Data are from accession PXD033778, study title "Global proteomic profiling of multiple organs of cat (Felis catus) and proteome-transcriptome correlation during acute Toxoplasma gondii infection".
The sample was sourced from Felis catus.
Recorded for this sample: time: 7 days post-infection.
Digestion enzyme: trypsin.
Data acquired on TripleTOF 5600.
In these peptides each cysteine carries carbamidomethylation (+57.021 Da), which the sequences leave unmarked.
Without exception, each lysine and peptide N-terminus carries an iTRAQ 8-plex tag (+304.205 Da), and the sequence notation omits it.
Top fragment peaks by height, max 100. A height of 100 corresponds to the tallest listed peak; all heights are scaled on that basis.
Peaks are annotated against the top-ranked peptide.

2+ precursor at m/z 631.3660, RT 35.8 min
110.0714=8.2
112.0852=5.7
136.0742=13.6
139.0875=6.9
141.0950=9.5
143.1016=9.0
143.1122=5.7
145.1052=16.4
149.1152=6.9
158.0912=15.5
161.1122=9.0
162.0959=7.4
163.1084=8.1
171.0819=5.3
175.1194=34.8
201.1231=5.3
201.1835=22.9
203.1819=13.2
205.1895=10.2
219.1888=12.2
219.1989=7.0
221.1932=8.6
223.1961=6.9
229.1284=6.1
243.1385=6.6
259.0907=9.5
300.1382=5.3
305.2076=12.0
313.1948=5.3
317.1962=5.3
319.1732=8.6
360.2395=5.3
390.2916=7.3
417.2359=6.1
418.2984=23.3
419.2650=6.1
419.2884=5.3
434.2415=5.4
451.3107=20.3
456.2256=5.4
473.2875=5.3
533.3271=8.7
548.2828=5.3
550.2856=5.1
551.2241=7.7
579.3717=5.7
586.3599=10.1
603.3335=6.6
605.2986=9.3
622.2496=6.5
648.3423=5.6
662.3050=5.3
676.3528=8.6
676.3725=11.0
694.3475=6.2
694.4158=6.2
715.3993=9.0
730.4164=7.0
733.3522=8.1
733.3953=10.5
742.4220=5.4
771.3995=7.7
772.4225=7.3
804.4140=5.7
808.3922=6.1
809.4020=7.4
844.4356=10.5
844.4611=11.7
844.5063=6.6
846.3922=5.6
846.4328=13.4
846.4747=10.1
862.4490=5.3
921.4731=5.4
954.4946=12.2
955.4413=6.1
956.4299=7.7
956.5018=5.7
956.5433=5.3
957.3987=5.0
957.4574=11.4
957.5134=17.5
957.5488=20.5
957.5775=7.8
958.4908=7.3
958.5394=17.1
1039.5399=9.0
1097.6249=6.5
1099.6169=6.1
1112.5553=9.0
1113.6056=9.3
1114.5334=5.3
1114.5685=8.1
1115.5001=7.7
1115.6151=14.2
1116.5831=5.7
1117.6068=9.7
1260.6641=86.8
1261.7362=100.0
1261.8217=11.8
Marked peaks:
  175.1194 y1
  473.2875 y5
  586.3599 y6
  715.3993 y7
  844.4611 y8
  418.2984 b1
  676.3725 b3
  846.4747 b5
  158.0912 y1-NH3
  1261.7362 precursor
  112.0852 immonium R-NH3
Possible sequences:
* LEELGLAGR - 90%
Mods: only the fixed ones; Molecular formula: C48[13C]7H96N15[15N]O17; Bonds covered: 6 of 8; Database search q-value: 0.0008; Protein: Histone deacetylase domain-containing protein (HDAC6, A0ABI7WAT4); Location: 556-564; Species: Felis catus; Precursor neutral mass: 1260.717 Da